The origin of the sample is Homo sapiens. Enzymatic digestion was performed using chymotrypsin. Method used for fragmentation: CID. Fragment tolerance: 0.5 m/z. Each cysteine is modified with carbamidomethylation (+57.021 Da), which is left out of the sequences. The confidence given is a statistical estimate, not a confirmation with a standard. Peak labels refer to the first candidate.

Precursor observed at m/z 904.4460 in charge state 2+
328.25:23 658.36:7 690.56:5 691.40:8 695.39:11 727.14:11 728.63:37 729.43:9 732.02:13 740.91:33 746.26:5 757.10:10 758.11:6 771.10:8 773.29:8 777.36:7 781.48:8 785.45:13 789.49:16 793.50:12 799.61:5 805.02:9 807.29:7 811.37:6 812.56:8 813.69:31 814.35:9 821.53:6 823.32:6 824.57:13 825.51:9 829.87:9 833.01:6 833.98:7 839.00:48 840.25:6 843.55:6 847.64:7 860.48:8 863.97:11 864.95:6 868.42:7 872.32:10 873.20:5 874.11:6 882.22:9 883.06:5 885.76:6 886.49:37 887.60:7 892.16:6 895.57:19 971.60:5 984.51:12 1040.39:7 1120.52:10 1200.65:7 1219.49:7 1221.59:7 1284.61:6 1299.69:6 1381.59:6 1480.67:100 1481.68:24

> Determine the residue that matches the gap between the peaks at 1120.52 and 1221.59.
The gap equals 101.07 and corresponds to threonine (T), which has a residue mass of 101.05.

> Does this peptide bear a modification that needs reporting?
The answer is yes: oxidation on M9.

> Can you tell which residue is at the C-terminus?
L/I = leucine or isoleucine.

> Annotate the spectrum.
y3+ +PVL 328.25; y15++ 781.48; b8+ 773.29; b11+ +M(ox)AE 1120.52; b12+ +T 1221.59; b13+ +C 1381.59; b14+ +V 1480.67; b14++ 740.91; b15++ +P 789.49; b16++ +V 839.00; parent-H2O++ 895.57; b14+ M+1 1481.68

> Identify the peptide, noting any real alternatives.
FVGQGGARM(ox)AETCVPVL
Probability: 99%
Alternatives: none

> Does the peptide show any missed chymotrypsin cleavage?
1, on the C-terminal side of F1.

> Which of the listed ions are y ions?
y3 and y15.

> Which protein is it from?
Uromodulin (UMOD, P07911), residues 205 to 221.